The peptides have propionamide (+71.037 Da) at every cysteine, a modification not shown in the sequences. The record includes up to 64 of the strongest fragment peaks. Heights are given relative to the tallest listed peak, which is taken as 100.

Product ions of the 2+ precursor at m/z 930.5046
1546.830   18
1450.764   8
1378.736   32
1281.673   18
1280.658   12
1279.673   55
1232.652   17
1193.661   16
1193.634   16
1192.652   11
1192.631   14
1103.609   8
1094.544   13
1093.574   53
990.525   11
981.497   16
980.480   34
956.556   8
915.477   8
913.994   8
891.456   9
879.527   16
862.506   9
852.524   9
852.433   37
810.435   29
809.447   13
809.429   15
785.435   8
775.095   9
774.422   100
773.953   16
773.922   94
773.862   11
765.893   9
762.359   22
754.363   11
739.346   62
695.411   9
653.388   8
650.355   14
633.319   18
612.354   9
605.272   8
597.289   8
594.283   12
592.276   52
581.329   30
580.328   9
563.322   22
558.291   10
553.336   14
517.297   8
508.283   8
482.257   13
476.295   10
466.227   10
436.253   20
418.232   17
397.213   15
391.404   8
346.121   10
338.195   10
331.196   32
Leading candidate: ELAPAVSVLQLFCSSPK - 0.99
Mods: only the fixed ones; Monoisotopic mass: 1858.9863 Da; Precursor error: +4.5 ppm; Cleavages seen: 12 of 16; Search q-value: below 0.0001; Residues the ladder does not order: E1-L2, P4-A5, S15-K17
Marked peaks:
| m/z | ion |
|---|---|
| 331.20 | y3+ |
| 418.23 | y4+ |
| 482.26 | b5+ |
| 553.34 | a6+ |
| 563.32 | b6-H2O+ |
| 581.33 | b6+ |
| 592.28 | y5+ |
| 650.36 | b7-H2O+ |
| 739.35 | y6+ |
| 773.92 | y14++ |
| 774.42 | y14++ iso1 |
| 809.43 | y15++ |
| 852.43 | y7+ |
| 862.51 | b9-H2O+ |
| 980.48 | y8+ |
| 1093.57 | y9+ |
| 1192.63 | y10+ |
| 1193.63 | y10+ iso1 |
| 1279.67 | y11+ |
| 1378.74 | y12+ |
| 1546.83 | y14+ |

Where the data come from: Derived from Homo sapiens. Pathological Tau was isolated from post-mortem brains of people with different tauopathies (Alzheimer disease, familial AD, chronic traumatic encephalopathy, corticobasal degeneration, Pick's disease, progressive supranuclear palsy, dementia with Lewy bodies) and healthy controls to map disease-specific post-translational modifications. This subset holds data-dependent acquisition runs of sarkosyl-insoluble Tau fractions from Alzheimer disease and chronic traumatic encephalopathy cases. Sample details: material: cerebral cortex; clinical group: Alzheimer disease; extract: sarkosyl-insoluble fraction. Peptides were generated by digestion with trypsin. The data come from timsTOF Pro.